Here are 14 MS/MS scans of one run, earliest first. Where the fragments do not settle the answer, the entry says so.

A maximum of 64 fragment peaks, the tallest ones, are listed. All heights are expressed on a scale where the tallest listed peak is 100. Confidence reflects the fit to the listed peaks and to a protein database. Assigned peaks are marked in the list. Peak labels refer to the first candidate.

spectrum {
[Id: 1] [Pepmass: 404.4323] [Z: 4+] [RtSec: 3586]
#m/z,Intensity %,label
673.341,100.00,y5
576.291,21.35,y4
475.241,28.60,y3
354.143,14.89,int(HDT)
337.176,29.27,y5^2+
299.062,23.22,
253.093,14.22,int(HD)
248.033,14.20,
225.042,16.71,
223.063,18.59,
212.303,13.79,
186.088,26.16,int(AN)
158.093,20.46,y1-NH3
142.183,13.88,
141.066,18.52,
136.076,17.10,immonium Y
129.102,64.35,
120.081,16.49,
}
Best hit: SMHDTANANPTHYR (60%); or another sequence or form (40%)

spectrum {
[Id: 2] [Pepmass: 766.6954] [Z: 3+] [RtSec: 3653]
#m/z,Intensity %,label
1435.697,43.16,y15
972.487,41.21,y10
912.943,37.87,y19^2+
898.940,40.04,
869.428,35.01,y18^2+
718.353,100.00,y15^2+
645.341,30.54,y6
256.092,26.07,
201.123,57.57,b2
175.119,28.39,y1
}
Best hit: LSSGESSSQPSAHAGAAQGGQIDR (90%)
Monoisotopic mass: 2297.0632 Da
Share of listed intensity explained: 85%
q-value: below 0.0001

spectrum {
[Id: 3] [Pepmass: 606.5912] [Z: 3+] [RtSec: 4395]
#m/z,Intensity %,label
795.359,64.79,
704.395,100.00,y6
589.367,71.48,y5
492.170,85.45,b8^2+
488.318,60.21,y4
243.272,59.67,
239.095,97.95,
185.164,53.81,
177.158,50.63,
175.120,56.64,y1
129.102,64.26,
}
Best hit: MEMHHDSDMDTTLVR (90%)
Monoisotopic mass: 1816.7542 Da
Share of listed intensity explained: 49%
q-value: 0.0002

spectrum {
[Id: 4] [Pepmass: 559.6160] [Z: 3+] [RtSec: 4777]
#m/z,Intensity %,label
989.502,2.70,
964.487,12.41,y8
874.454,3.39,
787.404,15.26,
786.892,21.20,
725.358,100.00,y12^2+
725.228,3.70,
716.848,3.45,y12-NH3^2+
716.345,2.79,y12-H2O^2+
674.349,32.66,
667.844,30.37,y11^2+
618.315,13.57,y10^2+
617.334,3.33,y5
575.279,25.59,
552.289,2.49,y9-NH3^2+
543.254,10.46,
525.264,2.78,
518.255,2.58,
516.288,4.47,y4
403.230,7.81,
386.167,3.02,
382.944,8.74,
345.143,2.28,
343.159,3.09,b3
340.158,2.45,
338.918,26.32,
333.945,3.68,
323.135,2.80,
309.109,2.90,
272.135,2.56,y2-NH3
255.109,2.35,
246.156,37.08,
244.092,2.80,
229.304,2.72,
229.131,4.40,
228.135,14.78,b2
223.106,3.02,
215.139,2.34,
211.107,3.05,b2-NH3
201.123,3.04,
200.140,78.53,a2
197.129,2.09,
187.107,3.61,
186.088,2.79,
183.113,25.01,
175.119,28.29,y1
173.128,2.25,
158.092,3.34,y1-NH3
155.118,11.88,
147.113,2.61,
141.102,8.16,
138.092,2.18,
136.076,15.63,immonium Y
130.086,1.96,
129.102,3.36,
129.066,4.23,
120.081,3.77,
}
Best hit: NLDVDRPSYTNLNR (99%)
Monoisotopic mass: 1675.8278 Da
Share of listed intensity explained: 51%
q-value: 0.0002
Probable second peptide in the scan: GADSLVGDVER (2+), giving 129.066 [b2] | 244.092 [b3] | 403.230 [y3] | 518.255 [y4] | 575.279 [y5] | 674.349 [y6]

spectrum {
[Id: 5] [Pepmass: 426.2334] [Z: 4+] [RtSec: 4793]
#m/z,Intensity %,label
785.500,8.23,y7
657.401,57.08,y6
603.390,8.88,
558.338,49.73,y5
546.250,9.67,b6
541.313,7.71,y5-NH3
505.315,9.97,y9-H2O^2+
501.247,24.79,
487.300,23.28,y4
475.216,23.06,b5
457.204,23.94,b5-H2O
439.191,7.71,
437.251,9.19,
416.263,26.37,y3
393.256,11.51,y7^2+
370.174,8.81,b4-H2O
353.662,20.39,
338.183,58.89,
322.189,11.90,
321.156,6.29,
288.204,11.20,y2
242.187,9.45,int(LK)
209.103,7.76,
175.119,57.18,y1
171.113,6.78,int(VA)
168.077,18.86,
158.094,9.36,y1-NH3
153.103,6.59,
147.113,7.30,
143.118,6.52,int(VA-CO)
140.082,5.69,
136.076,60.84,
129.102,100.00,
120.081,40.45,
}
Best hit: KGDSSAEELKVAAQLR (99%)
Monoisotopic mass: 1700.9057 Da
Share of listed intensity explained: 48%
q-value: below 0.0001

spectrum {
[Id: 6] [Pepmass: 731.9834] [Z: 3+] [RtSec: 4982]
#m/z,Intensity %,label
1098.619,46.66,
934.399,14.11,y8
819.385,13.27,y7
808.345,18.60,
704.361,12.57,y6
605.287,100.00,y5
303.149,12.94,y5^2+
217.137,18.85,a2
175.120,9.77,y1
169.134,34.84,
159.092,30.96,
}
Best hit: LMEKENEQEEDDVPMAMR (90%)
Monoisotopic mass: 2192.9388 Da
Share of listed intensity explained: 58%
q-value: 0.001

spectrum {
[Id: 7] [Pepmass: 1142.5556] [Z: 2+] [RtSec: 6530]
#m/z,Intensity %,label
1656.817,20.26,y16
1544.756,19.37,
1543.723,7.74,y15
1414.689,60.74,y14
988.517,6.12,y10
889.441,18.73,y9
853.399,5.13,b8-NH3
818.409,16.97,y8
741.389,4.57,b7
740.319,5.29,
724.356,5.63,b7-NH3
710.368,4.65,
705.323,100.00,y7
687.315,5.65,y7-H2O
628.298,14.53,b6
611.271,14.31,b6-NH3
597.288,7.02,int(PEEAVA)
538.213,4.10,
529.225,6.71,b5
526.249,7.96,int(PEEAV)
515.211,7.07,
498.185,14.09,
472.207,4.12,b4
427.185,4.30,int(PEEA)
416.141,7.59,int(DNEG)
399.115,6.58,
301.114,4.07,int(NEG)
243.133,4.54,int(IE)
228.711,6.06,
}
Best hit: IDNEGVIEPEEAVALPMGDSAK (90%)
Monoisotopic mass: 2283.0940 Da
Share of listed intensity explained: 83%
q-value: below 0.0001

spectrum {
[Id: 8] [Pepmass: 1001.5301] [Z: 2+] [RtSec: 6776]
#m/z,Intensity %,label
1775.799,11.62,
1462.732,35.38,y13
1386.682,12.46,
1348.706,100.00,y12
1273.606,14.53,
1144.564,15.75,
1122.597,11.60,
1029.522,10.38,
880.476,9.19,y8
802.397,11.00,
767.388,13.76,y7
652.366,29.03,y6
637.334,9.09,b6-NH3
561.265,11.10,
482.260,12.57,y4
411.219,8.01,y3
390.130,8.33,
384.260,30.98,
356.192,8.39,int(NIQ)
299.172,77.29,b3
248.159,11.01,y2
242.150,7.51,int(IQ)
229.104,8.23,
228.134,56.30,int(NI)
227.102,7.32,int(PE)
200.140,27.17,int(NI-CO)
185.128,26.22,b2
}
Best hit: LANIQNPELEIDGIAYTK (99%)
Monoisotopic mass: 2001.0419 Da
Share of listed intensity explained: 75%
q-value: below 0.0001

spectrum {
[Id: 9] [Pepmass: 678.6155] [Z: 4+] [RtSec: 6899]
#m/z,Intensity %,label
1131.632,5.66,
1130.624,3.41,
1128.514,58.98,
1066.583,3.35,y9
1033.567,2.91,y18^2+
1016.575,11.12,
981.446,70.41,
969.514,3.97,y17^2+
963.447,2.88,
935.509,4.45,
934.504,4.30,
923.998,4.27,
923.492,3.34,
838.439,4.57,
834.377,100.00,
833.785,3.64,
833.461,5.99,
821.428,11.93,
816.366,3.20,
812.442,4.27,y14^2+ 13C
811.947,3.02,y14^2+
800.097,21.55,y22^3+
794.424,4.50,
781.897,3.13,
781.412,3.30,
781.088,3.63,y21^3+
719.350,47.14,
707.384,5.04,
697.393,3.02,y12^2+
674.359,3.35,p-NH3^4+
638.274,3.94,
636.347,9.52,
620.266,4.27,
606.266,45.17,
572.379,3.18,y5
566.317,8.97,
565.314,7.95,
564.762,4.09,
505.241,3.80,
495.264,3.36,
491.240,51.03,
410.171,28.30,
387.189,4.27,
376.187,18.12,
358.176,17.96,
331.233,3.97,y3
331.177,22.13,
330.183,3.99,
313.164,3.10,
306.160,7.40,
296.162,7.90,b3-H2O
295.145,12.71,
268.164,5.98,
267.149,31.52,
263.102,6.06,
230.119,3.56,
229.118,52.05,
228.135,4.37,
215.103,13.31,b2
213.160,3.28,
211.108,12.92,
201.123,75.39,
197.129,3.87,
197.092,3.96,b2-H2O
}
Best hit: (ac)-ATVGGAFKDSLTQAQKDELHQIALK (90%)
Monoisotopic mass: 2710.4290 Da
Share of listed intensity explained: 9%
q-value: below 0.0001
Probable second peptide in the scan: VTADVGVTSAPVINAAGVFSR (3+), giving 201.123 [b2] | 387.189 [b4] | 636.347 [y6] | 707.384 [y7] | 821.428 [y8] | 934.504 [y9] | 1130.624 [y11]

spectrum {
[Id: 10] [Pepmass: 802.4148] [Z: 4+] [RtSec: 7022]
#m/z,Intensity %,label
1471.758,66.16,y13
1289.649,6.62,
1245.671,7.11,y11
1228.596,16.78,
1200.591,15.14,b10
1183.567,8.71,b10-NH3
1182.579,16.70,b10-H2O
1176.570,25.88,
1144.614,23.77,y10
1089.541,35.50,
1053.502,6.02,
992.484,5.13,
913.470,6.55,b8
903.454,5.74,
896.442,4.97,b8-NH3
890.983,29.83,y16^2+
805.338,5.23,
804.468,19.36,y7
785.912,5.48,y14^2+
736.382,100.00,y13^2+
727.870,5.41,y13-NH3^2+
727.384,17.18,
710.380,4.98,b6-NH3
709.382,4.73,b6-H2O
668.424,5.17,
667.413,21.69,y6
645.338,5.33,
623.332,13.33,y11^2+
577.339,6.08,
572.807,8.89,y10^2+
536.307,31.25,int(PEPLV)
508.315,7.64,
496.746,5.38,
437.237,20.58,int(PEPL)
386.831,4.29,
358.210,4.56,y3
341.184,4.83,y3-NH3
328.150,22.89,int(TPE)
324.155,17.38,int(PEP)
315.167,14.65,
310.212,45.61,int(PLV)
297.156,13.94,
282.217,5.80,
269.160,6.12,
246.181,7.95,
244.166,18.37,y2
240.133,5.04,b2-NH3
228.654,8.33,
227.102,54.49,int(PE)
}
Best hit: QKDELIADWTPEPLVPETPQDHPVLNPK (90%)
Monoisotopic mass: 3205.6295 Da
Share of listed intensity explained: 73%
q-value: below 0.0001

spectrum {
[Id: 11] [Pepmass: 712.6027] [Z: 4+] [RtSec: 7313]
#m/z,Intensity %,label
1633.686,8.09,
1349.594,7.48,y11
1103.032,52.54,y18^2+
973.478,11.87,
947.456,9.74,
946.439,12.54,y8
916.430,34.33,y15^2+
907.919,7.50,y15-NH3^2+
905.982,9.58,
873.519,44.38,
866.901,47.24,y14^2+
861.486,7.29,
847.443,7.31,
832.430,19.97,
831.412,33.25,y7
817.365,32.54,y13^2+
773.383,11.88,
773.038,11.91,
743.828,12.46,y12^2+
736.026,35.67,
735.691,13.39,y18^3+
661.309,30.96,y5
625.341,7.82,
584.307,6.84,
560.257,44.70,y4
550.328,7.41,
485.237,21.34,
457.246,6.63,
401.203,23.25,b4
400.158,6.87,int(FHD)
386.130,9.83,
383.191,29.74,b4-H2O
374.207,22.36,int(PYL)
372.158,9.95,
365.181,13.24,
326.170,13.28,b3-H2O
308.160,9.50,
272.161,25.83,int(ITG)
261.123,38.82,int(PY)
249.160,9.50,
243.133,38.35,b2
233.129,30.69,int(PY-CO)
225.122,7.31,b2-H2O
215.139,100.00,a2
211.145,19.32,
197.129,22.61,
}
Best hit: EITGIEPYLVVFHDC(cam)KDGITPC(cam)QR (99%)
Monoisotopic mass: 2846.3731 Da
Share of listed intensity explained: 67%
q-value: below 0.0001

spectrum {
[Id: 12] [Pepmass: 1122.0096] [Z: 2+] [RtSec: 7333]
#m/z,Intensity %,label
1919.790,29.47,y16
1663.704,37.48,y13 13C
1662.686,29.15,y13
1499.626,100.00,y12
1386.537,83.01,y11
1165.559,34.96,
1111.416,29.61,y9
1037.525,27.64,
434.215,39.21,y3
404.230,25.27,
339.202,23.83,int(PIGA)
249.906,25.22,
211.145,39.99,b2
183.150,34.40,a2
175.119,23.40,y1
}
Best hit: LPIGAEYLFQC(cam)GSEEDMQR (90%)
Monoisotopic mass: 2242.0035 Da
Share of listed intensity explained: 81%
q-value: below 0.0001

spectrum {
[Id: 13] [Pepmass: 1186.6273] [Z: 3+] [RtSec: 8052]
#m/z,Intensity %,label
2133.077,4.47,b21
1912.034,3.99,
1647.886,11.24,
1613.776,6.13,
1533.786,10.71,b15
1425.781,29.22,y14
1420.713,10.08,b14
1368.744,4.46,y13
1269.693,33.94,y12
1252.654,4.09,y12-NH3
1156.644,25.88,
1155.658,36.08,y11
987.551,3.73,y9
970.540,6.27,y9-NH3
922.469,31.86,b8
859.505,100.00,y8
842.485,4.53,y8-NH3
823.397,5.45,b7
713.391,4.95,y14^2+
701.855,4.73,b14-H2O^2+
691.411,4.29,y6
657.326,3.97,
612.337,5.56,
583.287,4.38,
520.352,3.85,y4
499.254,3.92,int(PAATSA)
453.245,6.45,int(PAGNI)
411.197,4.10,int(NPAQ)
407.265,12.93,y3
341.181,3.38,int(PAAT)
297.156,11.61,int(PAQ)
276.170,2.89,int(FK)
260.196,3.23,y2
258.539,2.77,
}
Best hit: FAAEEFKVPAATSAIITNDGVGVNPAQPAGNIFLK (90%)
Monoisotopic mass: 3556.8566 Da
Share of listed intensity explained: 85%
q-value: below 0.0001

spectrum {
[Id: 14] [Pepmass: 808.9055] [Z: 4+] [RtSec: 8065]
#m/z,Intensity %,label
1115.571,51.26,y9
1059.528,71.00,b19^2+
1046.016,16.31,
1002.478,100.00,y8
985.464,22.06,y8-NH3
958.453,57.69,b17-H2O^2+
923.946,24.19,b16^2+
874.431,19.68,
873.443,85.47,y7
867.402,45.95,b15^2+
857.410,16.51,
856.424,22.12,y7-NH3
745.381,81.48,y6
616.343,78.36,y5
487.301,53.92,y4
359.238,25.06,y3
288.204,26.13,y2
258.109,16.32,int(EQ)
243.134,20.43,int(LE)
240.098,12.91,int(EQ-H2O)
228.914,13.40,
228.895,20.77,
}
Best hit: KGESQTSLEIMREEDISAILEQEEQAIR (90%)
Monoisotopic mass: 3231.5929 Da
Share of listed intensity explained: 90%
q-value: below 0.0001

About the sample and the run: Sample from Caenorhabditis elegans. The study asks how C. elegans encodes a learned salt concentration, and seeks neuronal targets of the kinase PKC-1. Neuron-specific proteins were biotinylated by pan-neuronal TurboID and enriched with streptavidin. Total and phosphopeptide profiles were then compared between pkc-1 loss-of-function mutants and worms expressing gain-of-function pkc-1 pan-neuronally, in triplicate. enzyme=trypsin. Instrument used: Q Exactive HF. Fragmentation used: HCD.